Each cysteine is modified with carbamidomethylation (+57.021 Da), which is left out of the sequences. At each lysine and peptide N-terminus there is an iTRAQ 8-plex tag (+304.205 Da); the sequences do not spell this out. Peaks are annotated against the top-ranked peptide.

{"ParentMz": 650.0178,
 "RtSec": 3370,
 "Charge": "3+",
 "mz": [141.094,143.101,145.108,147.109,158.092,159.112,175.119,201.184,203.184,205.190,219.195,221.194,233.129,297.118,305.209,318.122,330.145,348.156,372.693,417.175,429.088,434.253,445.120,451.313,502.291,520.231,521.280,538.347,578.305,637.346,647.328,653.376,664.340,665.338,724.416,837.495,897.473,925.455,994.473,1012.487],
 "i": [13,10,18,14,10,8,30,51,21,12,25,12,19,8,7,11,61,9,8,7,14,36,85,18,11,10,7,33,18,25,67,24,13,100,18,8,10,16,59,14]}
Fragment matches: 451.313 y1 +K; 538.347 y2 +S; 653.376 y3 +D; 724.416 y4 +A; 837.495 y5 +L; 434.253 b1 +E; 521.280 b2 +S; 578.305 b3 +G; 665.338 b4 +S; 925.455 b6 +PY; 1012.487 b7 +S; 647.328 b4-18; 994.473 b7-18; 637.346 a4; 330.145 internal SPY-18; 348.156 internal SPY; 305.209 intact tag
Putative IDs:
1) ESGSPYSVLADSK	99%
Formula: C71[13C]14H138N20[15N]2O29
Theoretical neutral mass: 1947.0410 Da
Precursor error: -4.9 ppm
Matched intensity: 55%
Bonds covered: 11 of 12
Measured neutral mass: 1947.032 Da
Residues the ladder does not order: P5-Y6

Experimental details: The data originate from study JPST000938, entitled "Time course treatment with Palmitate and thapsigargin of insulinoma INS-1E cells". The sample was obtained from Rattus rattus. Digestion was done with trypsin. Setup: LTQ Orbitrap Velos, HCD.